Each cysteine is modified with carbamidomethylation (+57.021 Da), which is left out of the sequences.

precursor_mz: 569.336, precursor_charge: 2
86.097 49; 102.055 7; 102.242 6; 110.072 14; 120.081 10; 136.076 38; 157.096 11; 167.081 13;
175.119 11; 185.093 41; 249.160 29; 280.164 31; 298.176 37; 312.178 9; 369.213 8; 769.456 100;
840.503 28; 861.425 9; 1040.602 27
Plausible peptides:
  PSLAPAIAEIR	confident
Mods: none
Chemical formula: C51H88N14O15
Matched intensity: 76%
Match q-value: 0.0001
Precursor neutral mass: 1136.657 Da
Stretches of unproven order: P5-I10
Assignments: 175.119 is y1+ +R; 769.456 is y7+; 840.503 is y8+ +A; 1040.602 is y10+ +SL; 185.093 is b2+ +PS; 298.176 is b3+ +L; 369.213 is b4+ +A; 167.081 is b2-H2O+; 280.164 is b3-H2O+; 157.096 is a2+; 86.097 is immonium L/I; 102.055 is immonium E

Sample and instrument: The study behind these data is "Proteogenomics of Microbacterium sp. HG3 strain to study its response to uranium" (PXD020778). In terms of species, the sample is from Microbacterium sp. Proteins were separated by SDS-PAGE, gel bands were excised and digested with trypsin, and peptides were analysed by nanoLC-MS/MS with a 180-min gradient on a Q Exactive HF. Experimental condition: strain: HG3. Proteins were subjected to digestion with trypsin. Instrument: Q Exactive HF.